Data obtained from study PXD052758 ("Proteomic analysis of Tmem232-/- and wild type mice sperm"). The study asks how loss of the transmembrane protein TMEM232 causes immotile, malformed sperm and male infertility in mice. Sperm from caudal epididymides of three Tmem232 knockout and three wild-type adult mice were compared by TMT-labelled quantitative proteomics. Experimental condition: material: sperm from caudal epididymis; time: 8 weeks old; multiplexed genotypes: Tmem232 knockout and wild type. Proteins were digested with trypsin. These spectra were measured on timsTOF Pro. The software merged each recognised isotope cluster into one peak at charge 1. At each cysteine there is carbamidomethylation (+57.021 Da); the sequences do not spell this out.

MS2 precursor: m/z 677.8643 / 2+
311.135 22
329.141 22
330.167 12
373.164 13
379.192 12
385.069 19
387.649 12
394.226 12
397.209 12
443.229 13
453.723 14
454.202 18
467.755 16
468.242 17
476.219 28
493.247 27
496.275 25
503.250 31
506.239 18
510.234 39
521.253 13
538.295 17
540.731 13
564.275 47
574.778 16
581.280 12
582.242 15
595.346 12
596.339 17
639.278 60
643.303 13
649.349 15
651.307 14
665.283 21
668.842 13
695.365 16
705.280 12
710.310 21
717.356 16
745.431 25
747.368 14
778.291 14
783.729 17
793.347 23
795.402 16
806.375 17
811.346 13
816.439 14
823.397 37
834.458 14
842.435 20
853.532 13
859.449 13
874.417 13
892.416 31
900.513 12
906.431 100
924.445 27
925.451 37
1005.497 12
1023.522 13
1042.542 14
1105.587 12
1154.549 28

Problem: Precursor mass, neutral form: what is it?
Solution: Take the m/z, subtract 1.00728, multiply what remains by 2, and you get 1353.714 Da.

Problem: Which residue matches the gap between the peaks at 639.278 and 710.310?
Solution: Observed difference: 71.032. Matching residue: alanine (A). Residue mass: 71.037.

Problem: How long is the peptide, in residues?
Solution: 12 residues long.

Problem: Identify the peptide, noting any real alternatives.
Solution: YFAQEALTVLSL 99%

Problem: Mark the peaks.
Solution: 311.14 = b2 | 510.23 = b4 | 639.28 = b5 | 710.31 = b6 | 823.40 = b7 | 924.45 = b8 | 1023.52 = b9 | 806.38 = b7-NH3 | 906.43 = b8-H2O | 1005.50 = b9-H2O | 795.40 = a7

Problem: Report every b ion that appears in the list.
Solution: b2, b4, b5, b6, b7, b8 and b9.